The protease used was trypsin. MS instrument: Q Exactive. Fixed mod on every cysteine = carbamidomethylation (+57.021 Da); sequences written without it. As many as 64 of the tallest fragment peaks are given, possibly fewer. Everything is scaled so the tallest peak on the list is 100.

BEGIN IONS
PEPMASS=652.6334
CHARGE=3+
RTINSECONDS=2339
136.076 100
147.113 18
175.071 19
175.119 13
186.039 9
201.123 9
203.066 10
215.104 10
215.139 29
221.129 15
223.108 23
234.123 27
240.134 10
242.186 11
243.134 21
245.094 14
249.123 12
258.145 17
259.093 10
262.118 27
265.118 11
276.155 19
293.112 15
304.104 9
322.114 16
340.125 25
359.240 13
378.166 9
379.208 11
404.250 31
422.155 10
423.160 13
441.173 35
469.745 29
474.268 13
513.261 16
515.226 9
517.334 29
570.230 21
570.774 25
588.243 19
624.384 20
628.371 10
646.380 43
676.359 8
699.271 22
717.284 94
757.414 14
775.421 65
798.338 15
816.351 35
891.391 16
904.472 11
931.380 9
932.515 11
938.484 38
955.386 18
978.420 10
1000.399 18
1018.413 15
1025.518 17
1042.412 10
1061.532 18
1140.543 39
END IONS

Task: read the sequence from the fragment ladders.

The 3+ precursor at m/z 652.6334 corresponds to a neutral mass of 1954.878 Da.

y-ion series, C-terminus onward, starting at 19.018 (water plus a proton):
y1 147.113: +128.095 = K
y2 276.155: +129.042 = E
y3 404.250: +128.095 = K
y4 517.334: +113.084 = L/I
y5 646.380: +129.046 = E
y6 775.421: +129.041 = E
y7 938.484: +163.063 = Y
y8 1025.518: +87.034 = S
y9 1140.543: +115.025 = tentatively D
The whole peptide (MH+) lies 815.34 above the last y ion, matching an open gap

b-ion ladder, read starting at the N-terminus, from a single proton (1.007):
b2 203.066: +202.059 = tentatively A + M, or D + S, order unknown
b3 340.125: +137.059 = H
b4 441.173: +101.048 = T
b5 588.243: +147.070 = F
b6 717.284: +129.041 = E
b7 816.351: +99.067 = V
b8 931.380: +115.029 = tentatively D
b9 1018.413: +87.033 = S

Reading, N- to C-terminus: [202.059]HTFEV[115.029]SYEELKEK (unresolved stretches are given as masses). L = Leu or Ile.

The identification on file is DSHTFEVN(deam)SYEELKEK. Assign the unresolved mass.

DS weighs 202.059, for the gap of 202.059.
N(deam) weighs 115.027, for the gap of 115.029.
Its calculated mass is 1954.880 Da, and the precursor gives 1954.878.

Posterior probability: 99%
Explained peaks: y1 at 147.11 | y2 at 276.16 | y3 at 404.25 | y4 at 517.33 | y5 at 646.38 | y6 at 775.42 | y7 at 938.48 | y7++ at 469.75 | y8 at 1025.52 | y8++ at 513.26 | y9 at 1140.54 | y9++ at 570.77 | b2 at 203.07 | b3 at 340.13 | b4 at 441.17 | b5 at 588.24 | b6 at 717.28 | b7 at 816.35 | b8 at 931.38 | b9 at 1018.41 | y2-H2O at 258.15 | y5-H2O at 628.37 | y6-H2O at 757.41 | y6-H2O++ at 379.21 | b3-H2O at 322.11 | b4-H2O at 423.16 | b5-H2O at 570.23 | b6-H2O at 699.27 | b7-H2O at 798.34 | b9-H2O at 1000.40 | a2 at 175.07 | int. VN(deam) at 215.10 | int. EL-CO at 215.14 | int. TF-CO at 221.13 | int. LK at 242.19 | int. EL at 243.13 | int. TF at 249.12 | int. EE at 259.09 | int. YE-CO at 265.12 | int. YE at 293.11 | int. TFE at 378.17 | int. YEE at 422.16 | int. HTFE at 515.23 | Imm-Y at 136.08